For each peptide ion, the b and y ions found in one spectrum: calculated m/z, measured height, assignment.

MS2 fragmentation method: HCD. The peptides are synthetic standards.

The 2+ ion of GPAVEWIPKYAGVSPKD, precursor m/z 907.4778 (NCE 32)
155.081 <14> (b2)
226.119 <42> (b3)
262.140 <10> (y2)
325.187 <15> (b4)
359.193 <35> (y3)
446.225 <21> (y4)
454.230 <10> (b5)
602.314 <6> (y6)
640.309 <17> (b6)
673.352 <9> (y7)
753.393 <19> (b7)
836.415 <8> (y8)
1061.563 <100> (y10)
1174.647 <18> (y11)
1360.726 <18> (y12)
1455.763 <6> (b14)
1489.769 <18> (y13)

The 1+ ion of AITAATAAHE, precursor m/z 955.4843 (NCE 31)
185.128 <5> (b2)
285.119 <100> (y2)
286.176 <7> (b3)
356.156 <52> (y3)
357.213 <13> (b4)
427.194 <30> (y4)
428.250 <20> (b5)
528.241 <38> (y5)
529.298 <11> (b6)
599.278 <16> (y6)
600.335 <16> (b7)
670.315 <6> (y7)
671.372 <18> (b8)
771.363 <14> (y8)
808.431 <15> (b9)

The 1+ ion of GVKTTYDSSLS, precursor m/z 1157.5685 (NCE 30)
157.097 <6> (b2)
285.192 <35> (b3)
386.240 <75> (b4)
487.287 <65> (b5)
650.351 <82> (b6)
671.288 <13> (y6)
765.378 <100> (b7)
772.336 <9> (y7)
852.410 <42> (b8)
873.384 <12> (y8)
939.442 <48> (b9)
1001.479 <67> (y9)
1052.526 <80> (b10)

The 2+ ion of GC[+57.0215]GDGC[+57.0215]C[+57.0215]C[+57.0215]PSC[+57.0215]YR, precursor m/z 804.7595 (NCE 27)
175.119 <10> (y1)
218.059 <20> (b2)
275.081 <6> (b3)
338.182 <15> (y2)
390.108 <13> (b4)
447.129 <3> (b5)
498.213 <13> (y3)
501.683 <1> (y7^2)
581.698 <4> (y8^2)
585.245 <9> (y4)
607.160 <6> (b6)
610.209 <5> (y9^2)
667.723 <3> (y10^2)
682.298 <100> (y5)
696.233 <25> (y11^2)
767.191 <6> (b7)
776.249 <10> (y12^2)
842.328 <38> (y6)
927.221 <12> (b8)
1002.359 <40> (y7)
1111.306 <3> (b10)
1162.390 <14> (y8)
1219.411 <30> (y9)
1271.337 <2> (b11)
1334.438 <10> (y10)
1391.460 <29> (y11)
1434.400 <1> (b12)

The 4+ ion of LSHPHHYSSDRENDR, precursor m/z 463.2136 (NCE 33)
175.119 <33> (y1)
338.182 <12> (b3)
345.170 <16> (y5^2)
404.189 <5> (y3)
426.853 <39> (y10^3)
472.540 <42> (y11^3)
489.715 <42> (y8^2)
504.891 <57> (y12^3)
533.231 <6> (y4)
550.577 <10> (y13^3)
571.247 <67> (y9^2)
579.588 <17> (y14^3)
639.777 <100> (y10^2)
708.306 <21> (y11^2)
756.832 <91> (y12^2)

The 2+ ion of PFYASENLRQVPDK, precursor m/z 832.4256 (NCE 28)
147.113 <11> (y1)
245.128 <35> (b2)
262.140 <5> (y2)
359.193 <100> (y3)
408.192 <22> (b3)
458.261 <4> (y4)
479.229 <10> (b4)
566.261 <2> (b5)
586.320 <3> (y5)
593.315 <1> (y10^2)
603.799 <16> (b10^2)
628.833 <3> (y11^2)
653.333 <15> (b11^2)
695.304 <2> (b6)
701.859 <6> (b12^2)
710.365 <30> (y12^2)
742.421 <7> (y6)
759.373 <11> (b13^2)
783.899 <17> (y13^2)
809.346 <3> (b7)
855.505 <3> (y7)
922.430 <2> (b8)
969.548 <11> (y8)
1078.532 <5> (b9)
1098.590 <8> (y9)
1185.622 <24> (y10)
1206.590 <7> (b10)
1256.659 <22> (y11)
1305.659 <76> (b11)
1402.711 <2> (b12)
1419.723 <22> (y12)
1517.738 <6> (b13)
1566.791 <4> (y13)

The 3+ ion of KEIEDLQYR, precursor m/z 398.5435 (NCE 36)
175.119 <78> (y1)
258.145 <19> (b2)
338.182 <100> (y2)
371.229 <32> (b3)
466.241 <87> (y3)
500.271 <13> (b4)
579.325 <12> (y4)
615.298 <44> (b5)
694.352 <5> (y5)
728.383 <4> (b6)

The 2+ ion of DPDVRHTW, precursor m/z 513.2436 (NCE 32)
205.097 <32> (y1)
213.087 <20> (b2)
306.145 <35> (y2)
328.114 <17> (b3)
349.690 <18> (y5^2)
360.675 <9> (b6^2)
407.204 <4> (y6^2)
411.199 <11> (b7^2)
443.204 <5> (y3)
455.730 <100> (y7^2)
583.283 <10> (b5)
599.305 <18> (y4)
698.373 <36> (y5)
720.342 <12> (b6)
813.400 <45> (y6)
821.390 <4> (b7)
910.453 <2> (y7)

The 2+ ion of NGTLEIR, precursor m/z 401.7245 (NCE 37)
172.072 <8> (b2)
175.119 <100> (y1)
265.668 <2> (y4^2)
273.119 <2> (b3)
288.203 <51> (y2)
417.246 <61> (y3)
530.330 <48> (y4)
631.377 <11> (y5)
688.399 <13> (y6)

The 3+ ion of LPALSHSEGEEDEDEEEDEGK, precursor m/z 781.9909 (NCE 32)
147.113 <20> (y1)
204.134 <88> (y2)
211.144 <38> (b2)
282.181 <38> (b3)
310.182 <3> (b6^2)
333.177 <63> (y3)
395.265 <6> (b4)
418.219 <3> (b8^2)
446.730 <4> (b9^2)
448.204 <71> (y4)
482.297 <2> (b5)
511.251 <11> (b10^2)
540.204 <6> (y9^2)
575.772 <8> (b11^2)
577.246 <100> (y5)
619.356 <8> (b6)
633.286 <16> (b12^2)
697.807 <2> (b13^2)
706.289 <75> (y6)
755.321 <8> (b14^2)
819.842 <3> (b15^2)
835.332 <61> (y7)
892.452 <8> (b9)
931.838 <13> (y16^2)
950.359 <98> (y8)
975.354 <10> (y17^2)
1021.495 <21> (b10)
1031.896 <7> (y18^2)
1067.414 <24> (y19^2)
1079.401 <39> (y9)
1115.941 <25> (y20^2)
1150.537 <7> (b11)
1194.428 <43> (y10)
1265.564 <11> (b12)
1323.471 <15> (y11)
1452.513 <3> (y12)
1509.535 <18> (y13)
1638.577 <6> (y14)
1725.609 <12> (y15)

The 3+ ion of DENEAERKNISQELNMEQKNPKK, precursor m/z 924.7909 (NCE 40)
147.113 <30> (y1)
245.077 <92> (b2)
275.208 <46> (y2)
359.120 <38> (b3)
372.261 <100> (y3)
486.303 <38> (y4)
488.162 <23> (b4)
543.744 <25> (b9^2)
559.199 <6> (b5)
600.286 <8> (b10^2)
614.398 <16> (y5)
643.802 <9> (b11^2)
707.831 <6> (b12^2)
742.457 <11> (y6)
772.353 <11> (b13^2)
844.343 <19> (b7)
871.500 <15> (y7)
972.438 <26> (b8)
1002.540 <15> (y8)
1086.481 <21> (b9)
1116.583 <20> (y9)
1199.565 <7> (b10)
1229.667 <9> (y10)

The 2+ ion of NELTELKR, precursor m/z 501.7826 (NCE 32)
175.119 <22> (y1)
244.093 <64> (b2)
303.214 <7> (y2)
323.698 <6> (y5^2)
357.177 <19> (b3)
380.240 <17> (y6^2)
416.298 <15> (y3)
444.761 <10> (y7^2)
458.225 <3> (b4)
545.341 <25> (y4)
646.388 <100> (y5)
759.472 <92> (y6)
888.515 <6> (y7)